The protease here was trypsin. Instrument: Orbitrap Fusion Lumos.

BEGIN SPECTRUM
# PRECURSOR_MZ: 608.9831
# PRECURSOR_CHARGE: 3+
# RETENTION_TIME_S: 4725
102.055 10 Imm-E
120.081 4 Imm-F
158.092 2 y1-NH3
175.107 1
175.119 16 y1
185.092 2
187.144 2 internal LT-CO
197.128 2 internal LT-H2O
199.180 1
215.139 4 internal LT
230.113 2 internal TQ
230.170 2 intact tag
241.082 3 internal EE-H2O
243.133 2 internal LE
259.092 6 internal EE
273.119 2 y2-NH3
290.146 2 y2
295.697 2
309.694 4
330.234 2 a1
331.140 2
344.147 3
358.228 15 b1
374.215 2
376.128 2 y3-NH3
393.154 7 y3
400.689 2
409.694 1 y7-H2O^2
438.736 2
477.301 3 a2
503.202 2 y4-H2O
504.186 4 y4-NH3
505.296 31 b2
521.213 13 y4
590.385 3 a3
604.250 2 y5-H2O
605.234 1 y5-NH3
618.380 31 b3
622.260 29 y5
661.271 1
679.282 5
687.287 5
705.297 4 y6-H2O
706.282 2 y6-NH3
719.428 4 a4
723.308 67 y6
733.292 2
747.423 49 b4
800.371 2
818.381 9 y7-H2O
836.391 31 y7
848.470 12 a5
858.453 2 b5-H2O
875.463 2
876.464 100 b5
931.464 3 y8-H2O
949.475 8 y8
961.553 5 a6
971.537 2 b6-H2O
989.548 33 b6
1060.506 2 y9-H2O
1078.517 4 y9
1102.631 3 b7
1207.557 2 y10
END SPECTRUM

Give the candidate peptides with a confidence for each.
(+229.16)-QFLEELLTTQCDR (0.99)